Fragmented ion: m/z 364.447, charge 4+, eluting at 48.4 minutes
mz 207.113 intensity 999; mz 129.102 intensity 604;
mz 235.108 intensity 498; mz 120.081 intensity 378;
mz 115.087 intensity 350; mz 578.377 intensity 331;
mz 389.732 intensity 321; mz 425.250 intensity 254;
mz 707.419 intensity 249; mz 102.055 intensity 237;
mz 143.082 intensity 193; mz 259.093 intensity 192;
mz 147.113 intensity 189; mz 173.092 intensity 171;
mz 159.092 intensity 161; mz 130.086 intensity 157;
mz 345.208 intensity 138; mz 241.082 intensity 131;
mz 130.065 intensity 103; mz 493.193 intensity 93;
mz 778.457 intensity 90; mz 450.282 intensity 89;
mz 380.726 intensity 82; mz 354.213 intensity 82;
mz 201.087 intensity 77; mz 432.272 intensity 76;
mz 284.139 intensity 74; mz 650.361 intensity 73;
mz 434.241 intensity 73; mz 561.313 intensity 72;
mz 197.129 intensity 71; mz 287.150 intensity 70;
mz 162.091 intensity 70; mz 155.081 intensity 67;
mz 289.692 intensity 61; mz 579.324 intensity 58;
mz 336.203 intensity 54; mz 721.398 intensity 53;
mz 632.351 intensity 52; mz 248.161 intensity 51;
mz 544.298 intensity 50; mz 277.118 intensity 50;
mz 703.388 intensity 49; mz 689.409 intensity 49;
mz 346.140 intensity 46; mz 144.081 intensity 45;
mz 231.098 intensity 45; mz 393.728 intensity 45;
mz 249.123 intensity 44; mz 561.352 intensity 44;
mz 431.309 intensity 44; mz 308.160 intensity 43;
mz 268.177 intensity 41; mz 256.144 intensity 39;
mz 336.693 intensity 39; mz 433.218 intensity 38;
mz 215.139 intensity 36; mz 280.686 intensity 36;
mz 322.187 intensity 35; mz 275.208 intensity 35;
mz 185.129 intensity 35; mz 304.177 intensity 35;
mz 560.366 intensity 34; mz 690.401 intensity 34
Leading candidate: SFEEIAAEFRKK, 99%
Modifications: none
Elemental formula: C66H103N17O20
Theoretical neutral mass: 1453.7565 Da
Bond coverage: 9 of 11
Protein match: Solute carrier family 2, facilitated glucose transporter member 2 (Slc2a2, P14246)
Species: Mus musculus
Measured neutral mass: 1453.759 Da
Order taken from the database: S1-F2
Fragment annotation: {"Imm-E": 102.06, "internal-AA-CO": 115.09, "Imm-F": 120.08, "y1-H2O": 129.10, "y1-NH3": 130.09, "internal-AA": 143.08, "y1": 147.11, "internal-AE-CO": 173.09, "internal-IA": 185.13, "internal-AE": 201.09, "a2": 207.11, "internal-EE-CO": 231.10, "b2": 235.11, "internal-EE-H2O": 241.08, "internal-FE-CO": 249.12, "internal-EE": 259.09, "y2": 275.21, "internal-FE": 277.12, "y4++": 289.69, "internal-FR": 304.18, "y5-H2O++": 345.21, "b3-H2O": 346.14, "y5++": 354.21, "y6-H2O++": 380.73, "y6++": 389.73, "y7++": 425.25, "y3": 431.31, "internal-FRK": 432.27, "internal-EFR": 433.22, "b4": 493.19, "y4-H2O": 560.37, "internal-EFRK": 561.31, "y4-NH3": 561.35, "y4": 578.38, "y5-H2O": 689.41, "y5": 707.42, "y6": 778.46}

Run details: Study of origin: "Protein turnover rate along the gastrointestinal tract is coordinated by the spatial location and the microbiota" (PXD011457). Species: Mus musculus. Experimental condition: fraction: SAX fraction pH 3. The proteins were cleaved with trypsin. Ion dissociation was performed by HCD.